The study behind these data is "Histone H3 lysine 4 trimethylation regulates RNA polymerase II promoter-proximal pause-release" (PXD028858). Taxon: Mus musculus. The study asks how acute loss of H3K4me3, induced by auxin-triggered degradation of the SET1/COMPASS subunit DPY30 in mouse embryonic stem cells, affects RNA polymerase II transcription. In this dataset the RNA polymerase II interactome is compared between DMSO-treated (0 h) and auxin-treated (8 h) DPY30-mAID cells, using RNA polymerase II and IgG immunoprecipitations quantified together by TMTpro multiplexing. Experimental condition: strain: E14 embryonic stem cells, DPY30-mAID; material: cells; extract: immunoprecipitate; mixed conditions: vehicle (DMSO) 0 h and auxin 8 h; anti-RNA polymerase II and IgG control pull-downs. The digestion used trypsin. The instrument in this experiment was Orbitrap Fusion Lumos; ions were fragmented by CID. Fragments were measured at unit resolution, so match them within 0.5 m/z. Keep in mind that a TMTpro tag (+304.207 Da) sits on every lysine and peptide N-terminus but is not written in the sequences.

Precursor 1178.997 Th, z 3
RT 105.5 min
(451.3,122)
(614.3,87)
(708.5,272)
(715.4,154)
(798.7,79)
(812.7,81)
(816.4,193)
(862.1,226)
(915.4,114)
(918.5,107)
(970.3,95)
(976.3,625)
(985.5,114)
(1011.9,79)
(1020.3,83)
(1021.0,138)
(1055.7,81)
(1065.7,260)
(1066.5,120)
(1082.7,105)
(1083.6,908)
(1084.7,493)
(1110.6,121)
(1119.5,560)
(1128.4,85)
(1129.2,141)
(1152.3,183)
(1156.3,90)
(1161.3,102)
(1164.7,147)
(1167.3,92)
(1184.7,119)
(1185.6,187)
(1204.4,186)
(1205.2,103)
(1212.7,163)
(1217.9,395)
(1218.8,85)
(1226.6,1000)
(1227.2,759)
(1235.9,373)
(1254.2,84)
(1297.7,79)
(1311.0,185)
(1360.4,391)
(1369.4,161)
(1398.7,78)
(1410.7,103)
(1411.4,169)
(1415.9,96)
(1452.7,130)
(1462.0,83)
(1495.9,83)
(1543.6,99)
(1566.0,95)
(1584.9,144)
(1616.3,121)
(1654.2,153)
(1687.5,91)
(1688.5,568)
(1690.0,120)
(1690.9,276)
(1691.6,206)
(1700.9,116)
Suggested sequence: TFTVTEKPE(-h2o)VIDASELTPAVTTYK
Confidence: 0.70
Other contenders: something else [0.30]
Precursor neutral mass: 3533.969 Da
Fragment ions: 1226.6 b17++, 1083.6 y7+, 976.3 b12++, 1119.5 b15++, 1084.7 y7+ isotope, 1217.9 b17-H2O++, 1360.4 b20++, 708.5 b7++, 1065.7 y7-H2O+, 862.1 b10++, 816.4 y4+, 1311.0 b19++, 715.4 y3+, 1584.9 y12+, 451.3 y1+, 1110.6 b15-H2O++, 1066.5 y7-H2O+ isotope, 1184.7 y8+, 915.4 y5+, 918.5 b11++, 1410.7 b21++, 1415.9 b7+, 1167.3 b16-H2O++, 614.3 y2+, 1495.9 b8-NH3+ or y11-H2O+, 812.7 b9++, 1297.7 y9+, 1398.7 b7-NH3+